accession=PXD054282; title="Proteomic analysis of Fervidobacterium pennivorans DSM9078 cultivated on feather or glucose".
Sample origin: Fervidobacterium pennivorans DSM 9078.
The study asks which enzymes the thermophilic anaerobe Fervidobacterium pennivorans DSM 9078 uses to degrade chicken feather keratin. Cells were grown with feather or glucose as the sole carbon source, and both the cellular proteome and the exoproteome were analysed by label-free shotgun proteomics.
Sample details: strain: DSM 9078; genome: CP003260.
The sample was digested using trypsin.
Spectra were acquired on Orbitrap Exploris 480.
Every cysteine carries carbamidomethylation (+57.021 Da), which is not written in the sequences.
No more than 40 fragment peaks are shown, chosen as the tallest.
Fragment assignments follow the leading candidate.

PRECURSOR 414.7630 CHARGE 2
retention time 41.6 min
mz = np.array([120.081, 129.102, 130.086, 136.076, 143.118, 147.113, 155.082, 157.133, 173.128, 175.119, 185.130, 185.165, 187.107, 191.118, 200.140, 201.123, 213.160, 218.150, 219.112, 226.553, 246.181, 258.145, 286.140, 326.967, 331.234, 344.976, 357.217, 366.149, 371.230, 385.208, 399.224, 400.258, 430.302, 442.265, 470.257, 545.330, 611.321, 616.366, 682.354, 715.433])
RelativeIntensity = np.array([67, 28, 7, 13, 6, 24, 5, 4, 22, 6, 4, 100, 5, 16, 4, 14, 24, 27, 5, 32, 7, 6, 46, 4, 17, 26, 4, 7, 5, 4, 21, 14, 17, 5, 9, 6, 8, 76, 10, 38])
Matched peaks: {"147.113": "y1", "218.150": "y2", "331.234": "y3", "430.302": "y4", "545.330": "y5", "616.366": "y6", "715.433": "y7", "213.160": "b2", "399.224": "b4", "129.102": "y1-H2O", "130.086": "y1-NH3", "200.140": "y2-H2O", "201.123": "y2-NH3", "185.165": "a2", "371.230": "a4", "157.133": "int(LA-CO)", "185.130": "int(LA)", "286.140": "int(VAD)", "385.208": "int(VADV)"}
Putative peptide: IVADVLAK (99%)
PTMs: none | Elemental formula: C38H69N9O11 | Mass error: -0.2 ppm | Intensity explained: 63% | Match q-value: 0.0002 | Protein: Aspartate--tRNA ligase (aspS, H9UEJ4) | Taxon: Fervidobacterium pennivorans